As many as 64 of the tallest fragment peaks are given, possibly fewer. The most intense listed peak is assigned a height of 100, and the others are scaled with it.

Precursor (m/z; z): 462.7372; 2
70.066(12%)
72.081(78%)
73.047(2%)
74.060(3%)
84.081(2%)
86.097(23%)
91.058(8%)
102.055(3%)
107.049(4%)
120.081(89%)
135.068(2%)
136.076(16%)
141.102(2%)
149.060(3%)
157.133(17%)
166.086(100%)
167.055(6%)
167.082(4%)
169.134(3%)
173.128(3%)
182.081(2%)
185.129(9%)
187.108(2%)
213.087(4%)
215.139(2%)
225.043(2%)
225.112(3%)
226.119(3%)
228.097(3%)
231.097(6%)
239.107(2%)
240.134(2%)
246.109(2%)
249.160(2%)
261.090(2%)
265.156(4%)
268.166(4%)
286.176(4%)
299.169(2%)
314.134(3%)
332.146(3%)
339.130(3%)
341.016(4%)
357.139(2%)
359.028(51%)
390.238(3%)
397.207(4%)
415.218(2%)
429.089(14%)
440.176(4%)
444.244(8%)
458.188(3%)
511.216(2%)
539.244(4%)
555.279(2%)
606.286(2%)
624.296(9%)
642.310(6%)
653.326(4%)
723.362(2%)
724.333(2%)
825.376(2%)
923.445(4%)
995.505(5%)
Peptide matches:
* ALTETGSVF - very high, 99%
Chemical formula: C41H65N9O15; Theoretical neutral mass: 923.4600 Da; Explained intensity: 63%; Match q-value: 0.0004; Source protein: Protein RCC2 (RCC2, Q9P258); Position in protein: 216-224; Taxon: Homo sapiens; Order not shown by the fragments: A1-L2, T5-S7
Interpreted peaks:
ion	m/z
immonium V	72.081
immonium T	74.060
immonium L/I	86.097
immonium E	102.055
immonium F	120.081
a2	157.133
y1	166.086
b2	185.129
int. SV	187.108
int. TE-H2O	213.087
int. LT	215.139
int. TGS-H2O	228.097
int. TE	231.097
int. TGS	246.109
y2	265.156
b3-H2O	268.166
b3	286.176
int. TET-H2O	314.134
int. TET	332.146
b4-H2O	397.207
b4	415.218
b6-H2O	555.279
b7-H2O	642.310

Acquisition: Sample: Homo sapiens. Sample details: extract: MHC class I immunoprecipitated peptides. The analysis was done without digesting the sample with a protease. Instrument = orbitrap.